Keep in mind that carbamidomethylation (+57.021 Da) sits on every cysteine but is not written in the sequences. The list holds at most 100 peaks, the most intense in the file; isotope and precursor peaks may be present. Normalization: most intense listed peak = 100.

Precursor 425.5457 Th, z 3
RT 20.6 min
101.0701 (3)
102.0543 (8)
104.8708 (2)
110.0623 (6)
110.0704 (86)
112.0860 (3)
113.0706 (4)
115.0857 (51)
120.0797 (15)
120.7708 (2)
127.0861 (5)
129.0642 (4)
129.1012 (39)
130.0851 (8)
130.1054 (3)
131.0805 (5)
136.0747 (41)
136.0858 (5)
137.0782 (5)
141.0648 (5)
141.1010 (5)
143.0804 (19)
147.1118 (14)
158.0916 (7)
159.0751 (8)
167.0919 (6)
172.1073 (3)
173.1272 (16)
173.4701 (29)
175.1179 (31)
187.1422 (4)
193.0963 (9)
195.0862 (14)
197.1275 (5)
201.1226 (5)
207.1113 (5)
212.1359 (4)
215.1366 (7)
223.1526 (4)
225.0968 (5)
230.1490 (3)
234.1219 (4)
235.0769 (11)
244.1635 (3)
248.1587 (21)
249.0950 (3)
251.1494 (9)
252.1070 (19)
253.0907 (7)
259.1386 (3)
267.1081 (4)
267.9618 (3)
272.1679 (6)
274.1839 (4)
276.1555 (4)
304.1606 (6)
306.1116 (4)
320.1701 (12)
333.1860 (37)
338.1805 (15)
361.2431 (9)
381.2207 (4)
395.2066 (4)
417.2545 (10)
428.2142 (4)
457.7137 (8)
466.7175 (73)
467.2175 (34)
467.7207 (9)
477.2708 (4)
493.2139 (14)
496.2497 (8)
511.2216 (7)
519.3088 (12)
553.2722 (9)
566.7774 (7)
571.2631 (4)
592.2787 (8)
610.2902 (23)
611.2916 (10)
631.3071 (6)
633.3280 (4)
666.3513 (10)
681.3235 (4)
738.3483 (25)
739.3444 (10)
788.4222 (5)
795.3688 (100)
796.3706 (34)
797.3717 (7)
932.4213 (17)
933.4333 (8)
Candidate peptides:
1. AASIHGGAGGYGTR 0.99
Calculated mass: 1273.6163 Da
Error: -0.8 ppm
Protein's organism: Labeo rohita
Observed mass: 1273.615 Da
Order not shown by the fragments: S3-I4, G12-T13
Interpreted peaks: 175.1179 is y1; 333.1860 is y3; 496.2497 is y4; 553.2722 is y5; 610.2902 is y6; 681.3235 is y7; 738.3483 is y8; 795.3688 is y9; 932.4213 is y10; 466.7175 is y10^2+; 566.7774 is y12^2+; 143.0804 is b2; 158.0916 is y1-NH3; 259.1386 is y2-NH3; 592.2787 is y6-H2O; 457.7137 is y10-H2O^2+; 115.0857 is a2; 101.0701 is internal-GA-CO; 129.0642 is internal-GA; 131.0805 is internal-AS-CO; 141.0648 is internal-AS-H2O; 159.0751 is internal-AS; 167.0919 is internal-HG-CO; 173.1272 is internal-SI-CO; 195.0862 is internal-HG; 201.1226 is internal-SI; 223.1526 is internal-IH-CO; 251.1494 is internal-IH; 252.1070 is internal-HGG; 320.1701 is internal-SIH-H2O; 338.1805 is internal-SIH; 110.0704 is immonium H; 112.0860 is immonium R-NH3; 136.0747 is immonium Y; 137.0782 is immonium Y isotope; 467.2175 is y10^2+ isotope; 467.7207 is y10^2+ 2nd isotope; 611.2916 is y6 isotope; 796.3706 is y9 isotope; 797.3717 is y9 2nd isotope

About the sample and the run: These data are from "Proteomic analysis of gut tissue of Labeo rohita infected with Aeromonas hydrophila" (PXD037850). The analysed material came from Labeo rohita. Sample conditions: material: intestine tissue; treatment: vehicle (PBS injection); time: 48 hours post infection. The digesting enzyme was trypsin. Data were collected with HCD fragmentation on Orbitrap Fusion.